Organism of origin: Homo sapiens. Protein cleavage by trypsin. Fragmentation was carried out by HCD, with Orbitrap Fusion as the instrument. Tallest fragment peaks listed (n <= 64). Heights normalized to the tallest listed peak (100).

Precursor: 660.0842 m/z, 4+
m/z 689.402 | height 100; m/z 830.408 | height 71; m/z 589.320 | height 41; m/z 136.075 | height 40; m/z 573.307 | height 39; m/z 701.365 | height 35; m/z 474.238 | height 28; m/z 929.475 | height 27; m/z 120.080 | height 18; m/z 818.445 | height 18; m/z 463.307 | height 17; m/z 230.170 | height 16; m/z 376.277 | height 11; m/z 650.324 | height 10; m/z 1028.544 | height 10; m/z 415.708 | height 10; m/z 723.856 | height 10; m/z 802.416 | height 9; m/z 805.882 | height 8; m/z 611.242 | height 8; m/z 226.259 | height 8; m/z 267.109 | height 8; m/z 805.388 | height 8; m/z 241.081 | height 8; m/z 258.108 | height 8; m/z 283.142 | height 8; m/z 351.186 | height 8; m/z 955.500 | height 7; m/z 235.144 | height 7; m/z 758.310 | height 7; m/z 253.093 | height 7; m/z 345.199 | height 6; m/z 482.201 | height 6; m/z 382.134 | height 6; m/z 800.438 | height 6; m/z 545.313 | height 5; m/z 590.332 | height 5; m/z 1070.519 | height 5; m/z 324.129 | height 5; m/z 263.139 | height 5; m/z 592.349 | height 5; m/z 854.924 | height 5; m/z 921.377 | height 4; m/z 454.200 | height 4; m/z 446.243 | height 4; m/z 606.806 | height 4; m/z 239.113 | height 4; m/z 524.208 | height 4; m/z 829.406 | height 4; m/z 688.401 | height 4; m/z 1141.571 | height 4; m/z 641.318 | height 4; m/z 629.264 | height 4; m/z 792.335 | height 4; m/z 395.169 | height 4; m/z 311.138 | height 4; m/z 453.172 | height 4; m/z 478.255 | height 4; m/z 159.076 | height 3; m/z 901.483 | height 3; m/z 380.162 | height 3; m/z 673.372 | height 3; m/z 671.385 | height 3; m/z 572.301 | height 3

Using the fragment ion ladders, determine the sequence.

Neutral precursor mass: 2636.308 Da, from m/z 660.0842 at charge 4+.

y series from the C-terminal end, starting value H2O + H+ (19.018):
y1 376.277: +357.259 = K(+229.16)
y2 463.307: +87.030 = S
y3 592.349: +129.042 = E
y4 689.402: +97.053 = P
y5 818.445: +129.043 = E
y6 955.500: +137.055 = H
y ion 1141.571: +186.071 = a gap that may be W, or A + D, or E + G (this step gives no order)
From: last y ion; to: whole peptide (MH+); difference: 1495.74 = an open gap

b ladder, starting at 1.007 for a proton, read from the N-terminus:
b1 345.199: +344.192 = D with the terminal +229.16
b2 474.238: +129.039 = E
b3 573.307: +99.069 = V
b4 701.365: +128.058 = Q
b5 830.408: +129.043 = E
b6 929.475: +99.067 = V
b7 1028.544: +99.069 = V

Given the precursor mass, the b ion at 1028.544 and the y ion at 1141.571 break bonds that are 468.21 apart: an open gap

Partial sequence: (tmt)-DEVQEVV(468.21 Da)(186.071 Da)HEPESK(tmt).

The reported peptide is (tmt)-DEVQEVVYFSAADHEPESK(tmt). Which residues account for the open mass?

468.21 Da is YFSA, whose residues add up to 468.201.
186.071 Da is AD, whose residues add up to 186.064.
The whole peptide comes to 2636.301 Da, against 2636.308 measured.

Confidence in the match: confident
Annotated peaks: {"120.080": "immonium F", "136.075": "immonium Y", "159.076": "internal SA", "230.170": "cleaved tag", "235.144": "internal VY-CO", "239.113": "internal HE-CO", "253.093": "internal DH", "258.108": "internal QE", "263.139": "internal VY", "267.109": "internal HE", "283.142": "internal YF-CO", "311.138": "internal YF", "324.129": "internal ADH", "345.199": "b1", "376.277": "y1", "382.134": "internal DHE", "395.169": "internal AADH", "446.243": "a2", "453.172": "internal ADHE", "463.307": "y2", "474.238": "b2", "478.255": "y6^2", "545.313": "a3", "573.307": "b3", "592.349": "y3", "606.806": "y9^2", "641.318": "y10-H2O^2", "650.324": "y10^2", "671.385": "y4-H2O", "673.372": "a4", "689.402": "y4", "701.365": "b4", "723.856": "y11^2", "800.438": "y5-H2O", "802.416": "a5", "805.388": "y12^2", "818.445": "y5", "830.408": "b5", "854.924": "y13^2", "901.483": "a6", "929.475": "b6", "955.500": "y6", "1028.544": "b7", "1141.571": "y8"}